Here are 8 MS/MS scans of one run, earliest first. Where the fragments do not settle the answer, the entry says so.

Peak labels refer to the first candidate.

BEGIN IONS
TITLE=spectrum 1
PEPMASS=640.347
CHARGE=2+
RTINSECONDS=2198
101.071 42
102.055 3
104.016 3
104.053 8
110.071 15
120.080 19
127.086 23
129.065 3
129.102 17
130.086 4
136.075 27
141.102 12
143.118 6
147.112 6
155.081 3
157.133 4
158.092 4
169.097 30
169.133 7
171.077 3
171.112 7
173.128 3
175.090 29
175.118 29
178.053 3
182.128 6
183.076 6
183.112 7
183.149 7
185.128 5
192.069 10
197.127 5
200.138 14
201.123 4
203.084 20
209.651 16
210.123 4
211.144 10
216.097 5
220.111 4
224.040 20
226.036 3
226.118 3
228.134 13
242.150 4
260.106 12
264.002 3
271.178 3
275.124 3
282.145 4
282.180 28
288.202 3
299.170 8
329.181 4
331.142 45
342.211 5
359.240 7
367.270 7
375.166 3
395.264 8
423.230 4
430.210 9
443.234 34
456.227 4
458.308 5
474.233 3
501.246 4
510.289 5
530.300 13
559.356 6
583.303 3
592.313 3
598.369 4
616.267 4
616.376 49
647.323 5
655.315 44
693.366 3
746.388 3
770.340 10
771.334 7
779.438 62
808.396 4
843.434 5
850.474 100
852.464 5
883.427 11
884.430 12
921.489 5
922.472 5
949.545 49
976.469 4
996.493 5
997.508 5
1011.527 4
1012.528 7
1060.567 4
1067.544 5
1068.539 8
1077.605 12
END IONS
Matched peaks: y1 +R 175.118; y2 +L 288.202; y3 +A 359.240; y4 +V 458.308; y5 +T 559.356; y6 +G 616.376; y7 +Y 779.438; y8 +A 850.474; y9 +V 949.545; y10 +Q 1077.605; b2 +AM 203.084; b3 +Q 331.142; b4 +V 430.210; b5 +A 501.246; y1-NH3 158.092; y2-NH3 271.178; y3-NH3 342.211; y6-H2O 598.369; y10-NH3 1060.567; y10-H2O^2+ 530.300; a2 175.090; int. VA-CO 143.118; int. AL-CO 157.133; int. VA 171.112; int. TV-CO 173.128; int. TV-H2O 183.112; int. AL 185.128; int. QV-CO 200.138; int. TV 201.123; int. QV 228.134; int. MQ 260.106; int. QVA 299.170; int. GTVA 329.181; immonium Q 101.071; immonium M 104.053; immonium Y 136.075
Candidate: AMQVAYGTVALR [0.99]
Theoretical neutral mass: 1278.6754 Da
Explained intensity: 54%
Order not shown by the fragments: A1-M2

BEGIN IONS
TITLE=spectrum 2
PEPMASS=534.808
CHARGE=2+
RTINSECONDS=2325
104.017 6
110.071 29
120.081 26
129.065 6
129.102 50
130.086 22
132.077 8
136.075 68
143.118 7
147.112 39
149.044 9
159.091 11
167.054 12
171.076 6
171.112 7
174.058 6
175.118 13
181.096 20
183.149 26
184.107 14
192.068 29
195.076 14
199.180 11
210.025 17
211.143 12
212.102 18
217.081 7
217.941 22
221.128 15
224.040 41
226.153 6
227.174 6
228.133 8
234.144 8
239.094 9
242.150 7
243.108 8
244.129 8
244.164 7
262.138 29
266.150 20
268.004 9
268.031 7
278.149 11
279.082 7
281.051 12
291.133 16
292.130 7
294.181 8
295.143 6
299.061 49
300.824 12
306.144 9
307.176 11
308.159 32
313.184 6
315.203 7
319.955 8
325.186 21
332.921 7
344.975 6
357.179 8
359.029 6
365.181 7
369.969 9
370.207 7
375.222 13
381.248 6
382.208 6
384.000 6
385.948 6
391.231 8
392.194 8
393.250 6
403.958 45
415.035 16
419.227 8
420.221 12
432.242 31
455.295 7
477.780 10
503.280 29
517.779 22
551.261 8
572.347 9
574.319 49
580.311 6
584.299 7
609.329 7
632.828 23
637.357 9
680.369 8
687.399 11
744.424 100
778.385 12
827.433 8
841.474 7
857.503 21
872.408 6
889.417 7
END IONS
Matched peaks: y1 +K 147.112; y2 +D 262.138; y3 +L 375.222; y4 +G 432.242; y5 +A 503.280; y6 +A 574.319; y7 +L 687.399; y8 +G 744.424; y9 +L 857.503; y10^2+ +P 477.780; b2 +NP 212.102; b3 +L 325.186; b4 +G 382.208; b7 +LAA 637.357; y1-H2O 129.102; y1-NH3 130.086; y2-H2O 244.129; b2-NH3 195.076; b3-H2O 307.176; b3-NH3 308.159; b4-NH3 365.181; a2 184.107; int. GLA 242.150; int. GLAA 313.184; int. PLGL 381.248
Candidate: NPLGLAAGLDK [0.99]
Theoretical neutral mass: 1067.5975 Da
Explained intensity: 37%
Order not shown by the fragments: none

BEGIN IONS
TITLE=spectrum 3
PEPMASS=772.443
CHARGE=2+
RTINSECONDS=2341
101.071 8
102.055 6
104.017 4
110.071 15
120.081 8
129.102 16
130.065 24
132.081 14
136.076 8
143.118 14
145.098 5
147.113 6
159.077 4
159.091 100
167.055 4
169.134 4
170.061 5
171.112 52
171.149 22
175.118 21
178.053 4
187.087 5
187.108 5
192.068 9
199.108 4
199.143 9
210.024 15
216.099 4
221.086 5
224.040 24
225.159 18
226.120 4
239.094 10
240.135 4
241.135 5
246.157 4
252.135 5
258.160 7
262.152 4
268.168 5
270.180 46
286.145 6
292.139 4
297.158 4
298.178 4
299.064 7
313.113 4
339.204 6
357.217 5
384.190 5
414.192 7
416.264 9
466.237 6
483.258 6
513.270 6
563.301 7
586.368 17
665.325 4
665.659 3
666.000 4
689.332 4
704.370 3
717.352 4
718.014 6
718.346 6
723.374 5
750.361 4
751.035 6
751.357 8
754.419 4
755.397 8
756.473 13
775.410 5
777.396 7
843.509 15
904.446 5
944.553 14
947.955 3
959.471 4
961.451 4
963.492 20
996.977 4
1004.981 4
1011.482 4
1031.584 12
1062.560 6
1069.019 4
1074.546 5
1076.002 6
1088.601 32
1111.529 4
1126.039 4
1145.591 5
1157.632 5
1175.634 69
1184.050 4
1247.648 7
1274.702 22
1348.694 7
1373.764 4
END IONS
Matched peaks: y1 +R 175.118; y2 +A 246.157; y4 +GI 416.264; y6 +GL 586.368; y8 +GI 756.473; y9 +S 843.509; y10 +T 944.553; y11 +S 1031.584; y12 +G 1088.601; y13 +S 1175.634; y14 +V 1274.702; y15 +V 1373.764; b2 +VA 171.112; b3 +V 270.180; y13-H2O 1157.632; a2 143.118
Candidate: VAVVSGSTSGIGLGIAR [0.99]
Theoretical neutral mass: 1542.8730 Da
Explained intensity: 35%
Order not shown by the fragments: V1-A2, G10-I11, G12-L13, G14-I15

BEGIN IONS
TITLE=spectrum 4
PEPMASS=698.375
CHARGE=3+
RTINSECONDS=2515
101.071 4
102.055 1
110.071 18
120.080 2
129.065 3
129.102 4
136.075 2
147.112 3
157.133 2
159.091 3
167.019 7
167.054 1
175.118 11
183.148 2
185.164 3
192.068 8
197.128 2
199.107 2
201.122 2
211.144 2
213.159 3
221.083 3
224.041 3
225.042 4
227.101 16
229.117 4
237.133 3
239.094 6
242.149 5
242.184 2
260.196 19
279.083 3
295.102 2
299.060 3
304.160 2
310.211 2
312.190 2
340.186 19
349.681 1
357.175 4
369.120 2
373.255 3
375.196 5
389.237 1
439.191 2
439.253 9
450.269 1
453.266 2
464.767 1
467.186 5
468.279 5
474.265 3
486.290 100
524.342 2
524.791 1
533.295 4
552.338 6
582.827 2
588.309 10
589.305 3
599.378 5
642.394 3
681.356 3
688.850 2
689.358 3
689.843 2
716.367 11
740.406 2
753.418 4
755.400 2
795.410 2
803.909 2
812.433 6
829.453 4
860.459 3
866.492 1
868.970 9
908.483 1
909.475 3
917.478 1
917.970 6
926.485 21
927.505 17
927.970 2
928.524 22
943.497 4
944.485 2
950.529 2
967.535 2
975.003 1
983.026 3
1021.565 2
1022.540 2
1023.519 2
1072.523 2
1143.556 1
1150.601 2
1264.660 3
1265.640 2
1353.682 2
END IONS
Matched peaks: y1 +R 175.118; y2 +E 304.160; y3 +A 375.196; y4 +V 474.265; y5 +N 588.309; y6 +Q 716.367; y7 +L 829.453; y8 +N 943.497; y9 +E 1072.523; y10 +A 1143.556; y13^2+ +RPL 755.400; y14^2+ +N 812.433; y15^2+ +I 868.970; y16^2+ +D 926.485; y17^2+ +I 983.026; b2 +GA 129.065; b3 +I 242.149; b4 +D 357.175; b7 +INR 740.406; b9 +PL 950.529; b10 +A 1021.565; b11 +E 1150.601; b12 +N 1264.660; y6-H2O^2+ 349.681; y14-NH3^2+ 803.909; y15-NH3^2+ 860.459; y16-H2O^2+ 917.478; y16-NH3^2+ 917.970; a2 101.071; immonium E 102.055
Candidate: GAIDINRPLAENLQNVAER [0.99]
Theoretical neutral mass: 2092.1025 Da
Explained intensity: 26%
Order not shown by the fragments: G1-A2, P8-L9

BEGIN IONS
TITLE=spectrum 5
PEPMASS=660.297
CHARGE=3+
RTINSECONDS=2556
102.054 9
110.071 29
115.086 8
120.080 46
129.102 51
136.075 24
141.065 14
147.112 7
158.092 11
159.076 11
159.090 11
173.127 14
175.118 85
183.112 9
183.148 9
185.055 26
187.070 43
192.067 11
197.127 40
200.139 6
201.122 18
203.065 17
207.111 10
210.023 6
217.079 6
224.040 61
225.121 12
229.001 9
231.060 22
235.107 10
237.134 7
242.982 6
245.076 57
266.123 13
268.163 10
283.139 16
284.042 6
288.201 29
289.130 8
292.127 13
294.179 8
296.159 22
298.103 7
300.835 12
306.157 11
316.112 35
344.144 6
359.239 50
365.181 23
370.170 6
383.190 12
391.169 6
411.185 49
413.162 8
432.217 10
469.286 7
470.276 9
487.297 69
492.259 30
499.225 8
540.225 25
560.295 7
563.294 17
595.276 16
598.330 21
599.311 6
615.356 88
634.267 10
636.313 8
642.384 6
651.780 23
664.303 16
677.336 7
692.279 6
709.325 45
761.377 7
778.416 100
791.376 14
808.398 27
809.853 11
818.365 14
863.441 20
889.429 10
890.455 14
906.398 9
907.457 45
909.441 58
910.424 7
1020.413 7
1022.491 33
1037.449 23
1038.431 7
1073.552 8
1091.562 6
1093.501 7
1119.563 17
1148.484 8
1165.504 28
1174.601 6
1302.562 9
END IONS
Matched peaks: y1 +R 175.118; y2 +M 306.157; y4 +SV 492.259; y5 +A 563.294; y6 +N 677.336; y7 +N 791.376; y8 +D 906.398; y9 +M 1037.449; y10 +Q 1165.504; y14^2+ 818.365; b2 +DD 231.060; b3 +L 344.144; b11^2+ 651.780; y1-NH3 158.092; y2-NH3 289.130; y9-NH3 1020.413; y10-NH3 1148.484; y14-NH3^2+ 809.853; b4-H2O 413.162; a2 203.065; immonium H 110.071; immonium F 120.080
Candidate: DDLSFVHQMDNNASVMR [0.99]
Theoretical neutral mass: 1977.8673 Da
Explained intensity: 22%
Order not shown by the fragments: S4-H7, S14-V15

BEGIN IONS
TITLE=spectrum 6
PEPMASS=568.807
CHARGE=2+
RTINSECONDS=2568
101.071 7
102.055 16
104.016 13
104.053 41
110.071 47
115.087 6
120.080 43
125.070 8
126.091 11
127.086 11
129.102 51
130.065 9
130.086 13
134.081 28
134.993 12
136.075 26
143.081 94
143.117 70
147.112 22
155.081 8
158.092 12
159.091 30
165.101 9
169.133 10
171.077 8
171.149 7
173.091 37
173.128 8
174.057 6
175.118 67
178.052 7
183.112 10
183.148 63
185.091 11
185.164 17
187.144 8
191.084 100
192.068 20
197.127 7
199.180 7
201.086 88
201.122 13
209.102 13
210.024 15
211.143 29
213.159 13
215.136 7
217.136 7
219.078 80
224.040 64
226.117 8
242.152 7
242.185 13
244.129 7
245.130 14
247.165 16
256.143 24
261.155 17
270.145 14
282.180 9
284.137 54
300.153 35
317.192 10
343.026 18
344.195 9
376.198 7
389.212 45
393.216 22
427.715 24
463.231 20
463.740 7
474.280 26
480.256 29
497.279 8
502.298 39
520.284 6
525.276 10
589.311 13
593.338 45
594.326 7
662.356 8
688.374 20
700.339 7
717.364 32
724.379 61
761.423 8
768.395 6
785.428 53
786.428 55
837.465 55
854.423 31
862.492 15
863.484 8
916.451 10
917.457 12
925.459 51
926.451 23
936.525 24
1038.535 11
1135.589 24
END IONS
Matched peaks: y1 +R 175.118; y3 +AA 317.192; y4 +Y 480.256; y5 +L 593.338; y6 +M 724.379; y7 +L 837.465; y8 +V 936.525; b2 +AE 201.086; b3 +V 300.153; y1-NH3 158.092; y4-NH3 463.231; a2 173.091; immonium E 102.055; immonium M 104.053; immonium Y 136.075
Candidate: AEVLMLYAAR [0.90]
Theoretical neutral mass: 1135.6060 Da
Explained intensity: 24%
Order not shown by the fragments: A1-E2
Probable co-eluting peptide: SMMPWIGANK, charge 2, m/z 567.78; its peaks: y1 147.112; b2 219.078; y2 261.155; y4 389.212; y5 502.298; y6 688.374; y7 785.428

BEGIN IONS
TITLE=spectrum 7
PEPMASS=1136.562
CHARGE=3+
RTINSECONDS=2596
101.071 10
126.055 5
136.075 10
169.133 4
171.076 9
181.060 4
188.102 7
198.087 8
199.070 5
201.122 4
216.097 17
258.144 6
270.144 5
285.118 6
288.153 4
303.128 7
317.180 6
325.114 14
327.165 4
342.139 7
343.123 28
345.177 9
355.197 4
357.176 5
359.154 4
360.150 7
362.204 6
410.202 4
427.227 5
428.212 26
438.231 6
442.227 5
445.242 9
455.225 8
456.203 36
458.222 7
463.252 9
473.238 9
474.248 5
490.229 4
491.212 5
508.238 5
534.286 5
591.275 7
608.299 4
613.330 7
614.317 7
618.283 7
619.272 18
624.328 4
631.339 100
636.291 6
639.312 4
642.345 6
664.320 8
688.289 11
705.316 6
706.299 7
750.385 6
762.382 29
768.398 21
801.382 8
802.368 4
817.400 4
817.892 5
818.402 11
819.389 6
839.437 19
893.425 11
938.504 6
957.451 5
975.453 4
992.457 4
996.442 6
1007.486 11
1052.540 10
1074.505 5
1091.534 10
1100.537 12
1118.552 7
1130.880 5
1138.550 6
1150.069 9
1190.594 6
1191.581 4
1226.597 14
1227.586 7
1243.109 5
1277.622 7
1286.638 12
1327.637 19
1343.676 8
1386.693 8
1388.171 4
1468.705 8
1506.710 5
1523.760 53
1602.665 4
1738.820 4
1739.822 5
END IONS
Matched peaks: y3 +NTK 362.204; y4 +T 463.252; y5 +A 534.286; y6 +P 631.339; y7 +H 768.398; y8 +A 839.437; y9 +V 938.504; y10 +N 1052.540; y11 +C[+71.0371] 1226.597; y12 +T 1327.637; y12^2+ 664.320; y14 +PV 1523.760; y14^2+ 762.382; y19^2+ 1007.486; y21^2+ +SV 1100.537; y22^2+ +V 1150.069; y24^2+ +SV 1243.109; y25^2+ +S 1286.638; y27^2+ +SL 1386.693; b2 +QS 216.097; b3 +S 303.128; b4 +G 360.150; b5 +L 473.238; b6 +Y 636.291; y3-NH3 345.177; y4-H2O 445.242; y6-H2O 613.330; y6-NH3 614.317; y7-H2O 750.385; y15-H2O^2+ 817.400; y15-NH3^2+ 817.892; b2-H2O 198.087; b2-NH3 199.070; b3-H2O 285.118; b4-H2O 342.139; b4-NH3 343.123; b5-H2O 455.225; b5-NH3 456.203; b6-H2O 618.283; b6-NH3 619.272; b7-H2O 705.316; b7-NH3 706.299; b8-H2O 818.402; b8-NH3 819.389; b10-H2O 992.457; b11-H2O 1091.534; b12-H2O 1190.594; b12-NH3 1191.581; b13-H2O 1277.622; b18-NH3 1739.822; a1 101.071; a2 188.102; a6 608.299; prec-NH3^3+ 1130.880; int. SL 201.122; int. SGL 258.144; int. PAT 270.144; int. SLS 288.153; immonium Y 136.075
Candidate: QSSGLYSLSSVVSVTSSSQPVTC[+71.0371]NVAHPATNTK [0.90]

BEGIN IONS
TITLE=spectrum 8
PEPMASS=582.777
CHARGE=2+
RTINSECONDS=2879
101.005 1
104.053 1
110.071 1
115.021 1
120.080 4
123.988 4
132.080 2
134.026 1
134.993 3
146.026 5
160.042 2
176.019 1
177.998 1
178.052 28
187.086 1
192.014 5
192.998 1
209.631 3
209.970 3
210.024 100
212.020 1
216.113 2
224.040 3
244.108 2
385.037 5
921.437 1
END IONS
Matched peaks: y7 921.437; b2 +GW 244.108; a2 216.113; immonium H 110.071; immonium F 120.080
Candidate: GWFDVFHEK [0.60]

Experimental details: The sample was digested using trypsin. MS used: Q Exactive HF.